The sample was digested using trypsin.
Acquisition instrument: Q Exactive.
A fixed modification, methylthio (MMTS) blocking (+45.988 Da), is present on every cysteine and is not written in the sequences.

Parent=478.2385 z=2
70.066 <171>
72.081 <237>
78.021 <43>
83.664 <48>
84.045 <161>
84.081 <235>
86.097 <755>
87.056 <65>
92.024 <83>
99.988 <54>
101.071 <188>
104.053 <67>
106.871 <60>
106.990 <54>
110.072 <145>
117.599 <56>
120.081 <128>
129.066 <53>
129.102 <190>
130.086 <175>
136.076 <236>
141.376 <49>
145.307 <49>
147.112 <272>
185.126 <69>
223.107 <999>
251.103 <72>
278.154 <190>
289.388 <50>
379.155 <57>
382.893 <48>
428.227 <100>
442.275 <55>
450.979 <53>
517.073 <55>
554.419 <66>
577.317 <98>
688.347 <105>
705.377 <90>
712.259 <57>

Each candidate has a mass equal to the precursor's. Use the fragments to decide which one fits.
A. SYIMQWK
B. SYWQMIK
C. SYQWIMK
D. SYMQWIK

Option C. Matched b and y ions: 3 for A, 3 for B, 5 for C and 3 for D.

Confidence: very high
Marked peaks: y(1) = 147.11; y(2) = 278.15; y(4) = 577.32; y(5) = 705.38; b(2) = 251.10; y(1)-H2O = 129.10; y(1)-NH3 = 130.09; y(5)-NH3 = 688.35; a(2) = 223.11; int. QWI = 428.23; Imm-Q-NH3 = 84.05; Imm-K-NH3 = 84.08; Imm-L/I = 86.10; Imm-Q = 101.07; Imm-M = 104.05; Imm-Y = 136.08